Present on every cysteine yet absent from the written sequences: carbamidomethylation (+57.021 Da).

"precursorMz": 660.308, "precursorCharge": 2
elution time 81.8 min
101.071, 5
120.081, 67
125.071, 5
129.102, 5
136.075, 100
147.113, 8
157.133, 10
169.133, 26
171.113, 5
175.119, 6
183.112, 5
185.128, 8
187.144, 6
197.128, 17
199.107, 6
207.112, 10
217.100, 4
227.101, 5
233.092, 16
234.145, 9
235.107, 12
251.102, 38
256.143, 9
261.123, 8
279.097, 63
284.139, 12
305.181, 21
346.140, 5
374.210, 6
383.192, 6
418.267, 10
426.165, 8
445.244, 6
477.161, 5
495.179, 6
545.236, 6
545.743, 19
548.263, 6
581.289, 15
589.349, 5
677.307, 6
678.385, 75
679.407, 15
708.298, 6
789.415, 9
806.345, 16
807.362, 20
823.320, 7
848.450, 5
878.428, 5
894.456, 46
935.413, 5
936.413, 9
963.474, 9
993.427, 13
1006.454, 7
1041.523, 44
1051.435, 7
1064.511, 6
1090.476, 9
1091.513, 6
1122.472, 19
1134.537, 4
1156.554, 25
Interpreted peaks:
  147.113 y1+
  234.145 y2+
  305.181 y3+
  418.267 y4+
  678.385 y6+
  894.456 y8+
  1041.523 y9+
  1156.554 y10+
  279.097 b2+
  426.165 b3+
  129.102 y1-H2O+
  789.415 y7-H2O+
  251.102 a2+
  157.133 internal IA-CO
  185.128 internal IA
  199.107 internal EP-CO
  207.112 internal FS-CO
  227.101 internal EP
  235.107 internal FS
  261.123 internal PY
  374.210 internal PYI
  445.244 internal PYIA
  120.081 imm F
  136.075 imm Y
Top hit: YDFSEPYIASK (0.99)
Mods: none
Formula: C62H86N12O20
Calculated monoisotopic mass: 1318.6081 Da
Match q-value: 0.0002
Neutral mass: 1318.601 Da
Order not fixed by the main ion series: S4-E5, P6-Y7

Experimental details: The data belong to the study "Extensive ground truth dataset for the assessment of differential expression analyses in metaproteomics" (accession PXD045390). FASP (pure cultures, matrix 1) or S-Trap (matrices 2, 3) lysis and tryptic digestion, C18 desalting; peptides mixed at defined ratios; 1 µg on 75 cm C18 nanoLC, 140 min gradient, Orbitrap Exploris 480 DDA top15. Peptides were produced with trypsin as the protease. The mass spectrometer used was Orbitrap Exploris 480, with HCD as the fragmentation method.